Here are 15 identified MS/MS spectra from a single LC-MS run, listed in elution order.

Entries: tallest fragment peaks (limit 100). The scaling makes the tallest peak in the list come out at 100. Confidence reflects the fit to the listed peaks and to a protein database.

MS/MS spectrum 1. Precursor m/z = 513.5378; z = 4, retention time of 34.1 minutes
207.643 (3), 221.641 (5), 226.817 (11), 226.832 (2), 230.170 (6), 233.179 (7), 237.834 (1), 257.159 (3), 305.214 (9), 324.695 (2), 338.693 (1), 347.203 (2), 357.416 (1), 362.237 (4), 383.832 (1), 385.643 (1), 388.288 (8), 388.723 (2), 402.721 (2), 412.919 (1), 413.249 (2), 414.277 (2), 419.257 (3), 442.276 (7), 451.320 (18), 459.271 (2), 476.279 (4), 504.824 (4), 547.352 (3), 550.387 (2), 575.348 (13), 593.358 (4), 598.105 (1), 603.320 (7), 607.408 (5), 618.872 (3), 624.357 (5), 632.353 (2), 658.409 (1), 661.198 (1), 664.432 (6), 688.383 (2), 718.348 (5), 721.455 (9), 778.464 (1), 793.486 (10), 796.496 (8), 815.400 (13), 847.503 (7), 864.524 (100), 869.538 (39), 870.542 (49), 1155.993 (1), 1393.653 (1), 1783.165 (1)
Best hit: (tmtpro)-HAYQK(tmtpro)PDGSVGQR, 0.90
Marked peaks: 221.641 b1++, 257.159 b2++, 305.214 tag ion, 338.693 b3++, 402.721 b4++, 412.919 b5+++, 414.277 a1, 442.276 b1, 459.271 y4, 603.320 y6, 618.872 b5++, 624.357 y9++, 688.383 y10++, 718.348 y7, 815.400 y8

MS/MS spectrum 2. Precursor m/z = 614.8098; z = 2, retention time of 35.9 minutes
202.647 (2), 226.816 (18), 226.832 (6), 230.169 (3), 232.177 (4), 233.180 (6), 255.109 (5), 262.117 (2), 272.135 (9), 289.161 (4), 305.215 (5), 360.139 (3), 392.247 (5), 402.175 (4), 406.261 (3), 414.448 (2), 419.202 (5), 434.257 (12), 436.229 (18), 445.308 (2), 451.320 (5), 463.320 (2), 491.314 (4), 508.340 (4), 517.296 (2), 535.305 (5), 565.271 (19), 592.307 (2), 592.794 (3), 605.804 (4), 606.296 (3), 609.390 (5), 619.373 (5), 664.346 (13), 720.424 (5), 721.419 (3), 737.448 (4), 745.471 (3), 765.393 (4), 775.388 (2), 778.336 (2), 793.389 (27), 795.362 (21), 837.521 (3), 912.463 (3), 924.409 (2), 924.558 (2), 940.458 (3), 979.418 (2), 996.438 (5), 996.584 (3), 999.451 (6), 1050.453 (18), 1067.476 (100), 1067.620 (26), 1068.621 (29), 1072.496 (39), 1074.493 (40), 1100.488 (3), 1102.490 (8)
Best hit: (tmtpro)-ETEEFNR, 0.99
Marked peaks: 272.135 y2-NH3, 289.161 y2, 305.215 tag ion, 360.139 int TEE, 406.261 a1, 419.202 y3-NH3, 434.257 b1, 436.229 y3, 517.296 b2-H2O, 535.305 b2, 565.271 y4, 605.804 parent-H2O++, 606.296 parent-NH3++, 664.346 b3, 765.393 a4, 778.336 y6-NH3, 793.389 b4, 795.362 y6, 912.463 a5, 940.458 b5

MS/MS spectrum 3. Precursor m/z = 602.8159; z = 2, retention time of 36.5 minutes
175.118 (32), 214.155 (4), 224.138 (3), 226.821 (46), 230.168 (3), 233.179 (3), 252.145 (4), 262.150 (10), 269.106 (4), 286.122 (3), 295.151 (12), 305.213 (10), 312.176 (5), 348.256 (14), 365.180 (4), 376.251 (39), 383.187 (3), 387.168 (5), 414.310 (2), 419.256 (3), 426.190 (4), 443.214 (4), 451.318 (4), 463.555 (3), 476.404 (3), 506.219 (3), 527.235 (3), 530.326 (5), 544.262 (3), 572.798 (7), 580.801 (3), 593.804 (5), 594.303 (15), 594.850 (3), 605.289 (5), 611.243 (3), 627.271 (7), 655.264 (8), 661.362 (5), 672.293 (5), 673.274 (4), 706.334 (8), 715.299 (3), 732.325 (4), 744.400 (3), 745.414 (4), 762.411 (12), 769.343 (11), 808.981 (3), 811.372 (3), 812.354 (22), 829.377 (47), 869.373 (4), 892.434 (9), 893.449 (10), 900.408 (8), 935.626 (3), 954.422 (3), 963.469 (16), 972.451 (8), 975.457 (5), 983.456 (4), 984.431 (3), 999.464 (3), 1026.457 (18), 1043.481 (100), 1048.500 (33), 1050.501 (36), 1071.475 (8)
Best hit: (tmtpro)-APGMTMHR, 0.99
Marked peaks: 175.118 y1, 286.122 int PGM, 295.151 y2-NH3, 305.213 tag ion, 312.176 y2, 348.256 a1, 376.251 b1, 387.168 int PGMT, 426.190 y3-NH3, 443.214 y3, 527.235 y4-NH3, 530.326 b3, 544.262 y4, 593.804 parent-H2O++, 594.303 parent-NH3++, 655.264 int PGMTMH, 661.362 b4, 715.299 y6-NH3, 732.325 y6, 744.400 b5-H2O, 762.411 b5, 811.372 y7-H2O, 812.354 y7-NH3, 829.377 y7, 893.449 b6

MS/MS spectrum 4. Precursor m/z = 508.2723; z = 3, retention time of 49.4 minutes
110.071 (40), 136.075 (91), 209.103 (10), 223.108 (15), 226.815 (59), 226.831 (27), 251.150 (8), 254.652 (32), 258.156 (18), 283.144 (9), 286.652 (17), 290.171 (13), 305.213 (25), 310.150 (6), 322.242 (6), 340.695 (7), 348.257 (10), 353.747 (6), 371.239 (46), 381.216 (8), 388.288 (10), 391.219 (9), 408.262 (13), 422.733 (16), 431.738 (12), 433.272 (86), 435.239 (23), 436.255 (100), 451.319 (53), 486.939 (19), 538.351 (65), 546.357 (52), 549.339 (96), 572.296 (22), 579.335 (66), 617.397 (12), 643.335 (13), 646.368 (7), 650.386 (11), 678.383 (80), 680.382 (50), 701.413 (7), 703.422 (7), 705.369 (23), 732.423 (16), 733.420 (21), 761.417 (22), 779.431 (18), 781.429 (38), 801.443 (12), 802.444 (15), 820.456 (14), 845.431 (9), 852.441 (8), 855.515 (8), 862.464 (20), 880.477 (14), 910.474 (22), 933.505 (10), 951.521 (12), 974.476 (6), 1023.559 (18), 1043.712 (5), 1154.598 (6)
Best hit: (tmtpro)-MLETTAHIM(ox)R, 0.99
Marked peaks: 110.071 imm. H, 254.652 y4-CH4SO++, 258.156 y2-CH4SO, 286.652 y4++, 305.213 tag ion, 310.150 int TAH, 371.239 y3-CH4SO, 408.262 a1, 435.239 y3, 436.255 b1, 486.939 parent-CH4SO+++, 549.339 b2, 572.296 y4, 579.335 y5-CH4SO, 643.335 y5, 650.386 a3, 678.383 b3, 680.382 y6-CH4SO, 761.417 b4-H2O, 779.431 b4, 781.429 y7-CH4SO, 845.431 y7, 862.464 b5-H2O, 880.477 b5, 910.474 y8-CH4SO, 933.505 b6-H2O, 951.521 b6, 974.476 y8, 1023.559 y9-CH4SO

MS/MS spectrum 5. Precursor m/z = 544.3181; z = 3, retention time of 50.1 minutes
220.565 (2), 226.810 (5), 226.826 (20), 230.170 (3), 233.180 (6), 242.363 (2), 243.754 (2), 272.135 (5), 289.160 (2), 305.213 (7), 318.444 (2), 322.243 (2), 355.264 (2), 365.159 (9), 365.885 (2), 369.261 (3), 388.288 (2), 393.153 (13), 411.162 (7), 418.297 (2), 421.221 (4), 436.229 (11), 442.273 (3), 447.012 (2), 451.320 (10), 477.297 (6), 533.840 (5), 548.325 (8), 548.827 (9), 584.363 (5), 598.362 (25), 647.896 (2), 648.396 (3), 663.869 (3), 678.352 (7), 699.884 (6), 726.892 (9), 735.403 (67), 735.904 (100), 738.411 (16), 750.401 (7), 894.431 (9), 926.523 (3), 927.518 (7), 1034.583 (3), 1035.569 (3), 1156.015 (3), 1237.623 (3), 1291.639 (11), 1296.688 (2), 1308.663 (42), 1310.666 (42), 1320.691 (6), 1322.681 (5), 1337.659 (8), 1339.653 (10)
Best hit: (tmtpro)-K(tmtpro)SELEFNR, 0.90
Marked peaks: 272.135 y2-NH3, 289.160 y2, 305.213 tag ion, 369.261 b1++, 436.229 y3, 477.297 b3++, 533.840 b4++, 598.362 b5++, 678.352 y5, 894.431 y7

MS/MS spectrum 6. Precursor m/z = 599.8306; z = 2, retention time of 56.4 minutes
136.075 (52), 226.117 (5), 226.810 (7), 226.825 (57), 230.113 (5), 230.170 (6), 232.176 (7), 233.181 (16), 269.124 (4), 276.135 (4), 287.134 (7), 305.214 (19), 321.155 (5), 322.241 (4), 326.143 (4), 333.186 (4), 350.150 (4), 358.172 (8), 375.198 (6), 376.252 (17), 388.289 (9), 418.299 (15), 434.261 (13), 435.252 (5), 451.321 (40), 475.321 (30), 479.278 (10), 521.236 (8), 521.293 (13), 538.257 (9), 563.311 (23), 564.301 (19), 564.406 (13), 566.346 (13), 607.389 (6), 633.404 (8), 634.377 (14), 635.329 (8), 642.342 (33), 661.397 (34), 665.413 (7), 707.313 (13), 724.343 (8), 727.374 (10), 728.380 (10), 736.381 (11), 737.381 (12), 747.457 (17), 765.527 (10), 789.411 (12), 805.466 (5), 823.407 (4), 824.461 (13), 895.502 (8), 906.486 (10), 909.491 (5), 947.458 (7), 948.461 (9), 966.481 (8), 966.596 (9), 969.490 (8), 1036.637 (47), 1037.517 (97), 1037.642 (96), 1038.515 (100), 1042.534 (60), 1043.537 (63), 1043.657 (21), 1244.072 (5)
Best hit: (tmtpro)-AVWYAER, 0.99
Marked peaks: 136.075 imm. Y, 287.134 y2-NH3, 305.214 tag ion, 358.172 y3-NH3, 375.198 y3, 376.252 b1, 475.321 b2, 521.236 y4-NH3, 538.257 y4, 633.404 a3, 661.397 b3, 707.313 y5-NH3, 724.343 y5, 823.407 y6, 824.461 b4, 895.502 b5

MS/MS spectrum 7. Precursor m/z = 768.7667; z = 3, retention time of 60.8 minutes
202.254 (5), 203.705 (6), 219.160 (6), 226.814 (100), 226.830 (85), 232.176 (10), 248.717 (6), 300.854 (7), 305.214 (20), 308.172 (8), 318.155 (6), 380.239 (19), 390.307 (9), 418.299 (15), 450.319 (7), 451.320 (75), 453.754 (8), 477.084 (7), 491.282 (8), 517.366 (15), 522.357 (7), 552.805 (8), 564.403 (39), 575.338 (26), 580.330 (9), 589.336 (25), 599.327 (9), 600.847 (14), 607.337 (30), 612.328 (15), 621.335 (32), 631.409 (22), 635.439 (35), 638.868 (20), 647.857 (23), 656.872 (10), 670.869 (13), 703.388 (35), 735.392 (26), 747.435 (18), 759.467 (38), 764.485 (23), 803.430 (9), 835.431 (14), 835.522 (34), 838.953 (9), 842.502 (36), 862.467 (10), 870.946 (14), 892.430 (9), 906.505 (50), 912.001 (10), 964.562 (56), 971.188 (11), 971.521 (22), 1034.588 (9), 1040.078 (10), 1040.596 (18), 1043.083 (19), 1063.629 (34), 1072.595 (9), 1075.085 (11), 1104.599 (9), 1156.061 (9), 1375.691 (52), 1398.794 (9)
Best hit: (tmtpro)-LVNAGM(ox)PTHVEAEALK(tmtpro), 0.99
Marked peaks: 305.214 tag ion, 390.307 a1, 418.299 b1, 451.320 y1, 517.366 b2, 564.403 y2, 600.847 y8++, 612.328 b9-H2O++, 621.335 b9++, 631.409 b3, 635.439 y3, 670.869 b10++, 735.392 b11++, 747.435 parent-CH4SO+++, 759.467 b5, 764.485 y4, 835.431 b13++, 835.522 y5, 842.502 b6-CH4SO, 870.946 b14++, 906.505 b6, 964.562 y6, 1063.629 y7, 1104.599 b8, 1398.794 y10

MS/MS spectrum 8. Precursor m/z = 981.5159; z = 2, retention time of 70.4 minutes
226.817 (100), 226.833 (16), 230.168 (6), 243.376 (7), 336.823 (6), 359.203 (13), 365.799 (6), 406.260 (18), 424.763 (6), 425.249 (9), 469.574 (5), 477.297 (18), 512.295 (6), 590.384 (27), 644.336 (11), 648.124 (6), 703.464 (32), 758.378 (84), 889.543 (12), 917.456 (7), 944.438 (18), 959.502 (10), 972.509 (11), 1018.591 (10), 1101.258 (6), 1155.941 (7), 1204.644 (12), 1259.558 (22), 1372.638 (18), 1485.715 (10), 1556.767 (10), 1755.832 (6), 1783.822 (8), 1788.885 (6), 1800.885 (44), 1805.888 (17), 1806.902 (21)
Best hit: (tmtpro)-TALLWEADNPSTPSR, 0.99
Marked peaks: 359.203 y3, 406.260 b1, 477.297 b2, 590.384 b3, 644.336 y6, 703.464 b4, 758.378 y7, 889.543 b5, 944.438 y9, 972.509 parent-H2O++, 1018.591 b6, 1204.644 b8, 1259.558 y11, 1372.638 y12, 1485.715 y13, 1556.767 y14

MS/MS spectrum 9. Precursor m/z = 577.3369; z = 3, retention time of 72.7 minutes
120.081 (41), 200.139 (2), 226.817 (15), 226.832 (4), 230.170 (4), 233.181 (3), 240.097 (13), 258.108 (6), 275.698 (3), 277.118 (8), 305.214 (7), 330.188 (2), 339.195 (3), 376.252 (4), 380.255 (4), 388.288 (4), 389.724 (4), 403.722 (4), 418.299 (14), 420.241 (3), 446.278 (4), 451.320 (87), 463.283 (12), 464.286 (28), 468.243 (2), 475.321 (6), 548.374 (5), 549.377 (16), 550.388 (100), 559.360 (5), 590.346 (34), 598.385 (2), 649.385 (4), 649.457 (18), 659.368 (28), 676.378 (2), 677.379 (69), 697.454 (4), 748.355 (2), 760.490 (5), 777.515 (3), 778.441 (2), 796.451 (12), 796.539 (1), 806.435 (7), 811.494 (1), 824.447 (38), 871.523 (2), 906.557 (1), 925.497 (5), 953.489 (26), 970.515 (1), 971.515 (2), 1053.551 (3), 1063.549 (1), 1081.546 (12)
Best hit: (tmtpro)-LGDSFEQVVK(tmtpro), 0.99
Marked peaks: 120.081 imm. F, 240.097 int EQ-H2O, 258.108 int EQ, 275.698 y2++, 277.118 int FE, 305.214 tag ion, 418.299 b1, 451.320 y1, 475.321 b2, 550.388 y2, 590.346 b3, 649.385 a4, 649.457 y3, 659.368 b4-H2O, 677.379 b4, 760.490 y4-NH3, 777.515 y4, 796.451 a5, 806.435 b5-H2O, 824.447 b5, 906.557 y5, 925.497 a6, 953.489 b6, 1053.551 a7, 1081.546 b7

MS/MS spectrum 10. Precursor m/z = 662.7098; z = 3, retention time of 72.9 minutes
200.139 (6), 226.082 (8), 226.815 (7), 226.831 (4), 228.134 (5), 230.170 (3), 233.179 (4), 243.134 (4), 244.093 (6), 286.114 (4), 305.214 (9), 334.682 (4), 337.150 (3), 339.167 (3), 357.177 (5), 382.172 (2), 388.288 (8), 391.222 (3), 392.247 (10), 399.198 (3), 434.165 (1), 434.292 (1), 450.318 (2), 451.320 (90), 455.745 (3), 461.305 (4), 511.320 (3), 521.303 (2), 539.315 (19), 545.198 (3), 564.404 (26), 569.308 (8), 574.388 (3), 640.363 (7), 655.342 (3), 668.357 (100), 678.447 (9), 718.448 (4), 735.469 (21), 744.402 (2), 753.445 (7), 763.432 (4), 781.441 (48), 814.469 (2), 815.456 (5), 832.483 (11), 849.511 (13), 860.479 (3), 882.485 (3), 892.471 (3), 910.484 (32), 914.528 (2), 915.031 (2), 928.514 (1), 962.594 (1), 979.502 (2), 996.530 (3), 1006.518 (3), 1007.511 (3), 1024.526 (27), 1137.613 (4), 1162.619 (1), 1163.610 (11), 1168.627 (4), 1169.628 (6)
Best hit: (tmtpro)-SFEIENLNGNIK(tmtpro), 0.99
Marked peaks: 200.139 int NL-CO, 226.082 int EN-H2O, 228.134 int NL, 243.134 int EI, 244.093 int EN, 286.114 int NGN, 305.214 tag ion, 339.167 int IEN-H2O, 357.177 int IEN, 392.247 b1, 399.198 int NLNG, 434.292 y1-NH3, 451.320 y1, 511.320 a2, 521.303 b2-H2O, 539.315 b2, 564.404 y2, 640.363 a3, 668.357 b3, 678.447 y3, 718.448 y4-NH3, 735.469 y4, 753.445 a4, 763.432 b4-H2O, 781.441 b4, 832.483 y5-NH3, 849.511 y5, 882.485 a5, 892.471 b5-H2O, 910.484 b5, 962.594 y6, 996.530 a6, 1006.518 b6-H2O, 1024.526 b6, 1137.613 b7

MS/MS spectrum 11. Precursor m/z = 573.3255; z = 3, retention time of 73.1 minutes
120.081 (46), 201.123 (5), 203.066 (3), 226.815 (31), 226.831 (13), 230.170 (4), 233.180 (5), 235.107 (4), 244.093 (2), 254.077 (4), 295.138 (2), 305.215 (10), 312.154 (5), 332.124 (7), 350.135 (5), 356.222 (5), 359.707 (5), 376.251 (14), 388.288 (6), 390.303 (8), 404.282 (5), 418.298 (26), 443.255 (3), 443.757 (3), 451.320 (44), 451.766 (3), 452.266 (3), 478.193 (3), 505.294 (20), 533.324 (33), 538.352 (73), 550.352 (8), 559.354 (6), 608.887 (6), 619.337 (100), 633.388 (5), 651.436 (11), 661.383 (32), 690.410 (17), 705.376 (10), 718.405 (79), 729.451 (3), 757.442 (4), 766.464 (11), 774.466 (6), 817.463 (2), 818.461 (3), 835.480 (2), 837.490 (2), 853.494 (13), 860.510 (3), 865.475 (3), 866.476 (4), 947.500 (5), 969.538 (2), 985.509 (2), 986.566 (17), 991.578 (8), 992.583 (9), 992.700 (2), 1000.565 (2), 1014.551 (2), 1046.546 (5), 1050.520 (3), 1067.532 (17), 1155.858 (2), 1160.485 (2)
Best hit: (tmtpro)-AENVFSDLSK(tmtpro), 0.99
Marked peaks: 120.081 imm. F, 201.123 int LS, 203.066 int SD, 235.107 int FS, 244.093 int EN, 305.215 tag ion, 332.124 int FSD-H2O, 350.135 int FSD, 376.251 b1, 451.320 y1, 505.294 b2, 538.352 y2, 619.337 b3, 651.436 y3, 690.410 a4, 718.405 b4, 766.464 y4, 835.480 y5-H2O, 853.494 y5, 865.475 b5, 1000.565 y6, 1067.532 b7

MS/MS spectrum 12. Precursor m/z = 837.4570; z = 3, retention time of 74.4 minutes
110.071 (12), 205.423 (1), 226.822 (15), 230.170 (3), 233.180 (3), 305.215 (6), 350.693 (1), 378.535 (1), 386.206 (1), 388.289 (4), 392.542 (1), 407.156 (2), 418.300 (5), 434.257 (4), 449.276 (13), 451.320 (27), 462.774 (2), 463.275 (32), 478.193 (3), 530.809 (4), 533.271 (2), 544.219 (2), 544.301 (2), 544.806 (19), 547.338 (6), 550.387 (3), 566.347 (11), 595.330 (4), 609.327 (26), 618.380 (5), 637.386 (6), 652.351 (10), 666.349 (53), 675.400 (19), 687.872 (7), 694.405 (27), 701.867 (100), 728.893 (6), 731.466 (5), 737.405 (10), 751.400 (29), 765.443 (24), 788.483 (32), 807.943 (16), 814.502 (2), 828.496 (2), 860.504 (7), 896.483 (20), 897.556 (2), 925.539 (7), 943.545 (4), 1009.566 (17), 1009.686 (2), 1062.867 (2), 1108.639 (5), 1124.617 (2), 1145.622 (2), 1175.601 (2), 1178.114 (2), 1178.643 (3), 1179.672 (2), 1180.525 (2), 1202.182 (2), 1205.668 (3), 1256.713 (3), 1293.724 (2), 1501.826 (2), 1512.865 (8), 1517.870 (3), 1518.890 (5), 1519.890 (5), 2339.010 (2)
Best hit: (tmtpro)-ELQLHYENAVLMAGADK(tmtpro), 0.99
Marked peaks: 110.071 imm. H, 305.215 tag ion, 407.156 int YEN, 434.257 b1, 451.320 y1, 463.275 b5++, 478.193 int YENA, 544.219 int HYEN, 544.806 b6++, 547.338 b2, 566.347 y2, 609.327 b7++, 637.386 y3, 666.349 b8++, 675.400 b3, 694.405 y4, 701.867 b9++, 751.400 b10++, 765.443 y5, 788.483 b4, 807.943 b11++, 896.483 y6, 925.539 b5, 1009.566 y7, 1108.639 y8, 1179.672 y9, 1293.724 y10

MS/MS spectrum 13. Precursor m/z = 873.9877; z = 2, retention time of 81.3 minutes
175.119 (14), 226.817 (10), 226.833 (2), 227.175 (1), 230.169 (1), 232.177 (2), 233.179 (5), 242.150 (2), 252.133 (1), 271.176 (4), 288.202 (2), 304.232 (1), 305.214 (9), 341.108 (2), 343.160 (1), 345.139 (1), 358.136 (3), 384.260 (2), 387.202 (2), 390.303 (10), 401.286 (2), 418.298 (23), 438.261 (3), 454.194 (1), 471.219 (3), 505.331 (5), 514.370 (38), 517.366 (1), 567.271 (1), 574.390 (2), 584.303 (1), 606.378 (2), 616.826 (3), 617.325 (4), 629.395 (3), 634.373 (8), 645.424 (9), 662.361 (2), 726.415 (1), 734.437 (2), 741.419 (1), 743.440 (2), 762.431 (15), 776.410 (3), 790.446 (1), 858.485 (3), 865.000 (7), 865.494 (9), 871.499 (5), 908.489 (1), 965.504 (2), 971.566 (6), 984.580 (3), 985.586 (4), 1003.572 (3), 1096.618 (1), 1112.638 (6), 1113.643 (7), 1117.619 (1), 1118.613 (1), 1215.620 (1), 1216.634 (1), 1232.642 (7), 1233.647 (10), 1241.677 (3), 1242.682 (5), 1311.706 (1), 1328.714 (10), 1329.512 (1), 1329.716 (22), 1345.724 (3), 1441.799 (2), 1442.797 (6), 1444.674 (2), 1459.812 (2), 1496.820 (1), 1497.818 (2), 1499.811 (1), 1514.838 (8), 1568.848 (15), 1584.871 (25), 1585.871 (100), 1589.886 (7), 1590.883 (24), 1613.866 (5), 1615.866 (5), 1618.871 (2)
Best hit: (tmtpro)-LENDIPVPGSVFR, 0.90
Marked peaks: 175.119 y1, 305.214 tag ion, 390.303 a1, 418.298 b1, 662.361 y6, 776.410 b4, 858.485 y8, 971.566 y9

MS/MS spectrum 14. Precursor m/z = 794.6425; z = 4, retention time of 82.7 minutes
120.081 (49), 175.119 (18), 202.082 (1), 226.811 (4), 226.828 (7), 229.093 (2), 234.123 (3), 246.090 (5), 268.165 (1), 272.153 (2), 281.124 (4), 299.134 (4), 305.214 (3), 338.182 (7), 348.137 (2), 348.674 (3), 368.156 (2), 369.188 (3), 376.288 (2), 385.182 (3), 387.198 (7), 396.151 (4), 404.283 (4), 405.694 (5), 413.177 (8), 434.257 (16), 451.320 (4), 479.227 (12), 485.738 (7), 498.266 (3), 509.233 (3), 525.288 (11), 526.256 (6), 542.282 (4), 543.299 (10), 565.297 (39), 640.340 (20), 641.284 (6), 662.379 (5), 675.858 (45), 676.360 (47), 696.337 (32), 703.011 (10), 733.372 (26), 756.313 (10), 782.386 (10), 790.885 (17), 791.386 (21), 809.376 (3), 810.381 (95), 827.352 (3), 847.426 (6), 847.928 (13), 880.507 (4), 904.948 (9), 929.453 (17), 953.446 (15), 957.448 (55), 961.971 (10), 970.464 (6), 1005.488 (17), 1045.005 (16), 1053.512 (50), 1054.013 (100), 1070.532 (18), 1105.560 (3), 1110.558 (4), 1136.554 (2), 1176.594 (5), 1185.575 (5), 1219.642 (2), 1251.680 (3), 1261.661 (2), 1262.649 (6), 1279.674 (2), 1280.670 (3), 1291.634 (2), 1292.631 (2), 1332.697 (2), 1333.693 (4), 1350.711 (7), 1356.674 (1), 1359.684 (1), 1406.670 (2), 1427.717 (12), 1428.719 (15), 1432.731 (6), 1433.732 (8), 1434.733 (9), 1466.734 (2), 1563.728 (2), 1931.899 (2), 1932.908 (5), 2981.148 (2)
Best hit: (tmtpro)-EMMNFLPSNNLDDAPVLPTNDRPDR, 0.99
Marked peaks: 120.081 imm. F, 175.119 y1, 202.082 int SN, 229.093 int NN, 246.090 int MN, 268.165 int APV, 272.153 y4++, 281.124 int PSN-H2O, 299.134 int PSN, 305.214 tag ion, 369.188 y3-H2O, 387.198 y3, 413.177 int PSNN, 434.257 b1, 485.738 y8++, 525.288 y4-H2O, 542.282 y9++, 543.299 y4, 565.297 b2, 640.340 y11++, 641.284 int PSNNLD, 675.858 y12++, 676.360 y12++ M+1, 696.337 b3, 733.372 y13++, 782.386 a4, 790.885 y14++, 791.386 y14++ M+1, 810.381 b4, 847.426 y15++, 929.453 a5, 953.446 y8-NH3, 957.448 b5, 970.464 y8, 1045.005 y19-NH3++, 1053.512 y19++, 1054.013 y19++ M+1, 1070.532 b6, 1261.661 y11-H2O, 1262.649 y11-NH3, 1279.674 y11, 1280.670 y11 M+1, 1332.697 y12-H2O, 1333.693 y12-NH3, 1350.711 y12, 1563.728 y14-NH3

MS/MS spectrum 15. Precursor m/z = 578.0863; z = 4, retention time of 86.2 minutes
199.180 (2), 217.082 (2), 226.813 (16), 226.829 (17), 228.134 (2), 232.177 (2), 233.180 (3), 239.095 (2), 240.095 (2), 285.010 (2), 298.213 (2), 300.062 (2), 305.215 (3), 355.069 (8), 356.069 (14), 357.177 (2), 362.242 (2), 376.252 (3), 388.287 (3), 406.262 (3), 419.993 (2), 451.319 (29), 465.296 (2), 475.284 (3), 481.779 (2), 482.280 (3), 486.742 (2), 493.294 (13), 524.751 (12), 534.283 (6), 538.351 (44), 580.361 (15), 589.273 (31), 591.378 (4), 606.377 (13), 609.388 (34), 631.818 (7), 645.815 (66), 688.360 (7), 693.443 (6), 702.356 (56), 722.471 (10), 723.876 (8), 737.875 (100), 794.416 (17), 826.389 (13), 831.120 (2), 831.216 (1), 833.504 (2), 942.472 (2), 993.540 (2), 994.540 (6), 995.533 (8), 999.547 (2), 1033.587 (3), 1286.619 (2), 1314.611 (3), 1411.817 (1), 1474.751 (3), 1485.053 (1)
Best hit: (tmtpro)-TSILNEAQLDNLLEK(tmtpro), 0.90
Marked peaks: 305.215 tag ion, 406.262 b1, 451.319 y1, 465.296 a2, 475.284 b2-H2O, 493.294 b2, 580.361 y2, 606.377 b3, 693.443 y3, 833.504 b5, 1033.587 b7

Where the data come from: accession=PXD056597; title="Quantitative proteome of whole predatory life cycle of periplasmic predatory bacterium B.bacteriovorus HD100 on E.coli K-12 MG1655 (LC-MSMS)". Biological source: Bdellovibrio bacteriovorus HD100. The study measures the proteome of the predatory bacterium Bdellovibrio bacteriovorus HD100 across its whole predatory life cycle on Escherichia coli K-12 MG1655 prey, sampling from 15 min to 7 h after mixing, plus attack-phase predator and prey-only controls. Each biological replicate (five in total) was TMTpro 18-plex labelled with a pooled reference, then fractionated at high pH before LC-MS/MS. Conditions of this sample: strain: HD100 and K-12 MG1655; material: cell pellet; genotype: wild type; medium: Ca/HEPES buffer. Protease for the digest: trypsin. Spectrometer: Orbitrap Fusion Lumos.